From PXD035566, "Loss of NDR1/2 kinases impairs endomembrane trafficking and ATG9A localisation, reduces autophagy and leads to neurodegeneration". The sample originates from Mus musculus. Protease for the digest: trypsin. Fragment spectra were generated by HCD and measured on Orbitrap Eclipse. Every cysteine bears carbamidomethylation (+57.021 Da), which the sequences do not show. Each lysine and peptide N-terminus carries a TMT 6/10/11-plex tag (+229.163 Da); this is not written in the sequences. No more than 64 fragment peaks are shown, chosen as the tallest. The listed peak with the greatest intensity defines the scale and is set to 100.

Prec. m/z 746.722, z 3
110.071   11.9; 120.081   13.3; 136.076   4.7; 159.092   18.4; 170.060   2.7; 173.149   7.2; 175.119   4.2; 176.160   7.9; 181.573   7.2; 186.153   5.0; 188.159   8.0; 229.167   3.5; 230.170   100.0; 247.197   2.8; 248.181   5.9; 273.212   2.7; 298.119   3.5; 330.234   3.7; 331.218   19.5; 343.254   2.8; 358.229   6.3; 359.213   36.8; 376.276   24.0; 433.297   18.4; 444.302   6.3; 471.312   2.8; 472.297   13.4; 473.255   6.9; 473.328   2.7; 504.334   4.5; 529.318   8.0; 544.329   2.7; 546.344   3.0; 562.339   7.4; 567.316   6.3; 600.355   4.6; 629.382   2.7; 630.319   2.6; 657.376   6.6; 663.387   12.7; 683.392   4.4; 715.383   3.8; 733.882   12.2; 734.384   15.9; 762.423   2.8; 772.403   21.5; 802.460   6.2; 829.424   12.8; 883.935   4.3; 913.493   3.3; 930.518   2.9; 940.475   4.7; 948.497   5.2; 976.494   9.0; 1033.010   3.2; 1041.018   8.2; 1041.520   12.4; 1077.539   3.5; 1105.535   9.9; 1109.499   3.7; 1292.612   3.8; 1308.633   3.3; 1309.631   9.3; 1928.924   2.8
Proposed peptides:
#1 EIGQDGFEWQRTEGK (confidence 0.99)
Formula: C93[13C]8H154N24[15N]2O31
Calculated mass: 2237.1482 Da
Explained intensity: 69%
Bond coverage: 12 of 14
Residues the ladder does not order: W9-R11
Fragment ions:
110.071   11.9 [?]; 120.081   13.3 [imm. F]; 136.076   4.7 [?]; 159.092   18.4 [imm. W]; 170.060   2.7 [?]; 173.149   7.2 [?]; 175.119   4.2 [?]; 176.160   7.9 [?]; 181.573   7.2 [?]; 186.153   5.0 [?]; 188.159   8.0 [?]; 229.167   3.5 [?]; 230.170   100.0 [intact tag]; 247.197   2.8 [?]; 248.181   5.9 [?]; 273.212   2.7 [?]; 298.119   3.5 [?]; 330.234   3.7 [?]; 331.218   19.5 [a1]; 343.254   2.8 [?]; 358.229   6.3 [?]; 359.213   36.8 [b1]; 376.276   24.0 [y1]; 433.297   18.4 [y2]; 444.302   6.3 [a2]; 471.312   2.8 [?]; 472.297   13.4 [b2]; 473.255   6.9 [?]; 473.328   2.7 [?]; 504.334   4.5 [?]; 529.318   8.0 [b3]; 544.329   2.7 [y3-H2O]; 546.344   3.0 [?]; 562.339   7.4 [y3]; 567.316   6.3 [y7 2+]; 600.355   4.6 [?]; 629.382   2.7 [a4]; 630.319   2.6 [?]; 657.376   6.6 [b4]; 663.387   12.7 [y4]; 683.392   4.4 [?]; 715.383   3.8 [?]; 733.882   12.2 [y10 2+]; 734.384   15.9 [y10 2+ M+1]; 762.423   2.8 [?]; 772.403   21.5 [b5]; 802.460   6.2 [y5-NH3]; 829.424   12.8 [b6]; 883.935   4.3 [y13 2+]; 913.493   3.3 [?]; 930.518   2.9 [y6-NH3]; 940.475   4.7 [y14 2+]; 948.497   5.2 [a7]; 976.494   9.0 [b7]; 1033.010   3.2 [?]; 1041.018   8.2 [?]; 1041.520   12.4 [?]; 1077.539   3.5 [a8]; 1105.535   9.9 [b8]; 1109.499   3.7 [?]; 1292.612   3.8 [?]; 1308.633   3.3 [?]; 1309.631   9.3 [?]; 1928.924   2.8 [?]